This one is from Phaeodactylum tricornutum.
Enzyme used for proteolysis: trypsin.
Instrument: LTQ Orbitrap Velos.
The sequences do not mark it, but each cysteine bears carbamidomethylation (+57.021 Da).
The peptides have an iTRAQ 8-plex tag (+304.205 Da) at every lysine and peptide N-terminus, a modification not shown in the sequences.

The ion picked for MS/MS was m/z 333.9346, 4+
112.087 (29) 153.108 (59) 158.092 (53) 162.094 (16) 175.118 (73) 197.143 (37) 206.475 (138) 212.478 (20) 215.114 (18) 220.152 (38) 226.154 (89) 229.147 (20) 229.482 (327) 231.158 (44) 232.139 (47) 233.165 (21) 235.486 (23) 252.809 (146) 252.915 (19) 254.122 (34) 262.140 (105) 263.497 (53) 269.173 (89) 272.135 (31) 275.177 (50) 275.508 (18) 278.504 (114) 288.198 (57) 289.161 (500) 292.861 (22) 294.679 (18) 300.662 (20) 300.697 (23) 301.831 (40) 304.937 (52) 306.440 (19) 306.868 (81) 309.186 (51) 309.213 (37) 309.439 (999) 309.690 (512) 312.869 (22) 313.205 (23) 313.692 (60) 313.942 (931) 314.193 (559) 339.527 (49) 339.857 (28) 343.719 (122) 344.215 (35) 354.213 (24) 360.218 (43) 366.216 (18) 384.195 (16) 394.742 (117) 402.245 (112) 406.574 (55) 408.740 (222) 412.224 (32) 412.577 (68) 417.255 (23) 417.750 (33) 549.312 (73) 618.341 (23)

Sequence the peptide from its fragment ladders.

Neutral precursor mass: 1331.709 Da, from m/z 333.9346 at charge 4+.

y series, C-terminal end first, starting from the mass of water plus a proton (19.018):
y1 175.118: +156.100 = R
y2 232.139: +57.021 = G
y3 289.161: +57.022 = G
y4 402.245: +113.084 = L/I
y5 549.312: +147.067 = F
Last y ion to MH+: 783.40 = a gap, left open

The steps fix <783.40>FLGGR, where a mass stands for residues that they leave open. Each L may be isoleucine.

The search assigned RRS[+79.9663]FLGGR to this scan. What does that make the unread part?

Gap 783.40 -> [+304.2054]-RRS[+79.9663] (783.406)
Whole peptide: calculated 1331.713 Da, measured 1331.709.

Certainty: 0.99
What each peak is: 175.118 -> y1, 232.139 -> y2, 289.161 -> y3, 402.245 -> y4, 549.312 -> y5, 231.158 -> b1^2, 309.213 -> b2^2, 206.475 -> b2^3, 262.140 -> b3^3, 158.092 -> y1-NH3, 215.114 -> y2-NH3, 272.135 -> y3-NH3, 618.341 -> y6-H3PO4, 300.697 -> b2-NH3^2, 343.719 -> b3-H3PO4^2, 384.195 -> b3-NH3^2, 417.255 -> b4-H3PO4^2, 309.439 -> precursor-H3PO4^4, 112.087 -> Imm-R-NH3, 309.690 -> precursor-H3PO4^4 13C